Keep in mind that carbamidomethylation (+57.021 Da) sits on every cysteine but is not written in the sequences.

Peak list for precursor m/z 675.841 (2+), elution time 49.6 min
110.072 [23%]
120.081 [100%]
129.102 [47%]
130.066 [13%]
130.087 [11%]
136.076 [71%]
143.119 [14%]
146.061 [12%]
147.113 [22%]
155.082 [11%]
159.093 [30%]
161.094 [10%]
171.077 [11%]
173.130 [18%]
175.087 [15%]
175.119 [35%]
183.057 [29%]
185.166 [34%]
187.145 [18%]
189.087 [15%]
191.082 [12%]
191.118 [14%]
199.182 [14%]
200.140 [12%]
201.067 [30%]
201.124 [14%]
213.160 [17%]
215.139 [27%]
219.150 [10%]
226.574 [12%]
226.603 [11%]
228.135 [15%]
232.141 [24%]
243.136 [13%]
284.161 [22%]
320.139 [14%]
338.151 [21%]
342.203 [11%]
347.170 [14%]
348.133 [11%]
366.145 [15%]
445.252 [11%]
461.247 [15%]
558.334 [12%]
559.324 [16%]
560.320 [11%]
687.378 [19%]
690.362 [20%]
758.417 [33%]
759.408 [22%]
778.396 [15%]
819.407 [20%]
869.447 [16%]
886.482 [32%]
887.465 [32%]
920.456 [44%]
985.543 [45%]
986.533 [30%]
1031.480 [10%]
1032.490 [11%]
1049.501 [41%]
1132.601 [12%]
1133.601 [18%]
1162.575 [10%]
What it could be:
* TSIETEMEALAR | 90%
Modifications: none; Calculated mass: 1349.6497 Da; Cleavages seen: 7 of 11; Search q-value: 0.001; Stretches of unproven order: T1-S2, E8-A11
Peak annotations:
161.094	a2
171.077	b2-H2O
175.119	y1
189.087	b2
284.161	b3-H2O
559.324	y5
690.362	y6
819.407	y7
920.456	y8
1031.480	y9-H2O
1032.490	y9-H2O M+1
1049.501	y9
1162.575	y10

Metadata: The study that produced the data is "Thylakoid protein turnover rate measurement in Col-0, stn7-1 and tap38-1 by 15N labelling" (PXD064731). Organism of origin: Arabidopsis thaliana. The study asks how state transitions affect thylakoid protein turnover in Arabidopsis. In vivo 15N labelling was used to measure turnover rates in wild type Col-0 and in stn7-1 and tap38-1 knockout mutants, which are locked in State I and State II respectively. Only two wild-type runs, at labelling time points T0 and T1, are present here. The sample: strain: Col-0; genotype: wild type; treatment: 15N metabolic labelling. The proteins underwent trypsin digestion. The measurements used Orbitrap Exploris 240 as the mass spectrometer and HCD for fragmentation.